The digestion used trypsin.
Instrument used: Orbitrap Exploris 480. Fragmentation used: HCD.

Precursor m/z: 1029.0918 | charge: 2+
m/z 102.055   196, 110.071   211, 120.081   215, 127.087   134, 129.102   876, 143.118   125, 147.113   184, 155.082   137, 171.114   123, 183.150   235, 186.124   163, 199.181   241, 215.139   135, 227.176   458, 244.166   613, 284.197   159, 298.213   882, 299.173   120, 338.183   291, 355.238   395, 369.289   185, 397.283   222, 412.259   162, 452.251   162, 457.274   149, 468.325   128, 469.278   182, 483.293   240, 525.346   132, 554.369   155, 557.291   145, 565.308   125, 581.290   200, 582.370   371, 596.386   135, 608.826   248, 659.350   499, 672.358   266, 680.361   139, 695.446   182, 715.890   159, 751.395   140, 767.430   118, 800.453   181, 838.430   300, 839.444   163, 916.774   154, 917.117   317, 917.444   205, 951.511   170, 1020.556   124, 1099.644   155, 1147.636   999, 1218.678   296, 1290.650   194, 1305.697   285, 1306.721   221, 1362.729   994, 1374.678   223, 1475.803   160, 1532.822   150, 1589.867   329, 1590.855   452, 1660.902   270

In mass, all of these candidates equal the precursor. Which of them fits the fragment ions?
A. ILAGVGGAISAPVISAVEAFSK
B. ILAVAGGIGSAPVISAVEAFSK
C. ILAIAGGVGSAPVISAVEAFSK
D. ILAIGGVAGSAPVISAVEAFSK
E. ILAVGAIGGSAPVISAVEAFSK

It's B: ILAVAGGIGSAPVISAVEAFSK.

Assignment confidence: confident, 99%
Peak identities: imm. E (102.055); imm. F (120.081); y1-H2O (129.102); AV-CO internal (143.118); y1 (147.113); AV internal (171.114); a2 (199.181); b2 (227.176); LAV internal (284.197); b3 (298.213); AVAG internal (299.173); a4 (369.289); b4 (397.283); y4 (452.251); b5 (468.325); b6 (525.346); a7 (554.369); y11-H2O++ (565.308); y5 (581.290); b7 (582.370); y6 (680.361); b8 (695.446); y7 (751.395); y8 (838.430); y9 (951.511); p-NH3++ (1020.556); y11 (1147.636); y12 (1218.678); y13 (1305.697); y14 (1362.729); y15 (1475.803); y16 (1532.822); y17 (1589.867); y18 (1660.902)